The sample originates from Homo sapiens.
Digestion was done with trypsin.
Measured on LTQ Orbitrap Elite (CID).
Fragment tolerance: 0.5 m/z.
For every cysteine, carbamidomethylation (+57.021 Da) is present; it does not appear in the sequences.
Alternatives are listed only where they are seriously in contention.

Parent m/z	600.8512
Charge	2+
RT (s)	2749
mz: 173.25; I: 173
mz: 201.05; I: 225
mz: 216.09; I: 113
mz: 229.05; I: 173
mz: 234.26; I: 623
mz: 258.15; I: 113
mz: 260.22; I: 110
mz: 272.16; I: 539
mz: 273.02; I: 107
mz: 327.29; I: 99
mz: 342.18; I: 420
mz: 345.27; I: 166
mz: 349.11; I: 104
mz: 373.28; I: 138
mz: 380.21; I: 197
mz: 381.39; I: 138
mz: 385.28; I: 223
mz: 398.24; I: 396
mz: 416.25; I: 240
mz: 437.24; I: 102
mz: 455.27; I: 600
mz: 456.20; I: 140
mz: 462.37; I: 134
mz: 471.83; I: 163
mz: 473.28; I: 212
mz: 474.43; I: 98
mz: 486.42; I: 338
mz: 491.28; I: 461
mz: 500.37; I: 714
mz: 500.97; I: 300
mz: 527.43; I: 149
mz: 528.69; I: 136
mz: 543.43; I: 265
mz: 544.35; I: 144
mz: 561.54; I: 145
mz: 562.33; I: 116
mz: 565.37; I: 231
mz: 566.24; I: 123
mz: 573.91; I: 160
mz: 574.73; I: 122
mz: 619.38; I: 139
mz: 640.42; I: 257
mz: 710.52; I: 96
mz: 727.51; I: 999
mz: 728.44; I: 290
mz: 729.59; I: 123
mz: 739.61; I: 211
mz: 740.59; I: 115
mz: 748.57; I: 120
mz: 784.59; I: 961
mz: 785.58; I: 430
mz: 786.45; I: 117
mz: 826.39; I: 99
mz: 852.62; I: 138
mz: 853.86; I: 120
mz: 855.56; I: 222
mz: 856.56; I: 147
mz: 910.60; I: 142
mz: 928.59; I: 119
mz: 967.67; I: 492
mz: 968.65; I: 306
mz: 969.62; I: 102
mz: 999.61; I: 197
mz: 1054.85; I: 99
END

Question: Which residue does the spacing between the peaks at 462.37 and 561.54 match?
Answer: Observed difference: 99.17. Matching residue: valine (V). Residue mass: 99.07.

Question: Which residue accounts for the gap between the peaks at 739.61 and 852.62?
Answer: Spacing 113.01 -> leucine or isoleucine (L/I), residue mass 113.08.

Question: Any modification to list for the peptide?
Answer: No, none to report.

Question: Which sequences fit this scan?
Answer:
- RQEIIVLDSK | strong, 95%

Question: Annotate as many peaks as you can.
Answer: 234.26 is y2; 349.11 is y3; 462.37 is y4; 561.54 is y5; 527.43 is b4; 640.42 is b5; 739.61 is b6; 852.62 is b7; 967.67 is b8; 1054.85 is b9; 543.43 is y5-H2O; 740.59 is b6 13C; 968.65 is b8 13C

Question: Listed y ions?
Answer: y2, y3, y4 and y5.

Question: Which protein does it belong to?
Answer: FH1/FH2 domain-containing protein 3 (FHOD3, Q2V2M9), residues 955 to 964.

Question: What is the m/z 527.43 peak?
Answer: The ion b4 accounts for m/z 527.43: the first 4 residues (RQEI), charge 1+.